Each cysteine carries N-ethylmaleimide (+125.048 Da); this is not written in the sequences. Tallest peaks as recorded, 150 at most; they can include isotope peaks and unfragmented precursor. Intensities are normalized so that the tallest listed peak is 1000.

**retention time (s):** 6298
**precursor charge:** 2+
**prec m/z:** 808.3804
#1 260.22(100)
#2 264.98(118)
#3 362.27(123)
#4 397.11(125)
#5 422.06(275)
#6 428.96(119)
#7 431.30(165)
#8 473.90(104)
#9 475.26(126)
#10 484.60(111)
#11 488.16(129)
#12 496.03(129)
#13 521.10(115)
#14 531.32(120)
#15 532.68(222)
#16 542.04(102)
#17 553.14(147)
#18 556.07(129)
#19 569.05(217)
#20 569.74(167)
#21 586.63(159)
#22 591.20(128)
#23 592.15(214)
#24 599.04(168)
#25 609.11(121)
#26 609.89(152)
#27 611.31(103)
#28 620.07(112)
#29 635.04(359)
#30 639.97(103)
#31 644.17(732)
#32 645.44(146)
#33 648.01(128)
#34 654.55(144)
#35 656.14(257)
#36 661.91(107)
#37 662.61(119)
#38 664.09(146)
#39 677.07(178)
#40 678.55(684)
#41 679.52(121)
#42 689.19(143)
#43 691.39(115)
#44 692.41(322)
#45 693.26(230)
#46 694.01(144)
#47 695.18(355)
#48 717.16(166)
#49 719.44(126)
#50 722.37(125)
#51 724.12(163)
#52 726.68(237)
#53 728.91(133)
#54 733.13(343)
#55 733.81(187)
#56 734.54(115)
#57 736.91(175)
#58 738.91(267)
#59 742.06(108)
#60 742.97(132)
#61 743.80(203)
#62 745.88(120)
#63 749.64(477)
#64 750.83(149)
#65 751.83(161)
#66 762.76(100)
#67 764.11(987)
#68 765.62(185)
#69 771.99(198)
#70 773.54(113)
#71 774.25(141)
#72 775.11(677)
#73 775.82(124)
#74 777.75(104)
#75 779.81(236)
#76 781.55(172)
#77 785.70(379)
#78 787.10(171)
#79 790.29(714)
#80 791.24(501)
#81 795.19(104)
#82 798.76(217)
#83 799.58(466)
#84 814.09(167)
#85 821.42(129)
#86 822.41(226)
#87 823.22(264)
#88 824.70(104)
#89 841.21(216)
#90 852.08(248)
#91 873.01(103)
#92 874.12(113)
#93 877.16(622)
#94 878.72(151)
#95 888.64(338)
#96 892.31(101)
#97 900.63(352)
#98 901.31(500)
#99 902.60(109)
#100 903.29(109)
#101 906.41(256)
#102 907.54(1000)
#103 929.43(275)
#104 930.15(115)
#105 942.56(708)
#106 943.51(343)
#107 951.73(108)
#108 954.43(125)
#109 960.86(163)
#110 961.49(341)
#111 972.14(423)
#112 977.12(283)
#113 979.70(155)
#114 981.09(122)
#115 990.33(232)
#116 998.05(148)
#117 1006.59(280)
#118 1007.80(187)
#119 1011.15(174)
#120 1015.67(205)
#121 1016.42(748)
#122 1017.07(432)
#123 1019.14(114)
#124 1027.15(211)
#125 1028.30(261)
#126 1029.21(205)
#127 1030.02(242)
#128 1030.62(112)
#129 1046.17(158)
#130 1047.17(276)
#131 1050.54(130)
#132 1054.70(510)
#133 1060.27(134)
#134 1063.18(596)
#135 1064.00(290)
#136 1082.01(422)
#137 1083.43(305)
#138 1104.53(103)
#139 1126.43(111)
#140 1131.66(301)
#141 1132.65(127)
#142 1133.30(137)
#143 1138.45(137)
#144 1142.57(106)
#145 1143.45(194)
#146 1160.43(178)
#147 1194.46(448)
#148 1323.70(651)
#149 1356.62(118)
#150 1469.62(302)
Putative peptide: YEEMGELEFDILK
Probability: 99%
Modified residues: none
Elemental formula: C73H110N14O25S
Explained intensity: 13%
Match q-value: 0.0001
Observed mass: 1614.746 Da
Order not shown by the fragments: Y1-E3, D10-K13
Peaks accounted for: a_2 264.98; b_3 422.06; y_4 488.16; b_5 609.89; y_5 635.04; b_6 738.91; y_6 764.11; b_7 852.08; y_7 877.16; b_8 981.09; y_9 1063.18; y_9 isotope 1064.00; y_10 1194.46

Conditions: Protease for the digest: trypsin. The instrument was Orbitrap Fusion Lumos, and the fragmentation method was CID. Expect fragment mass errors of up to 0.5 m/z.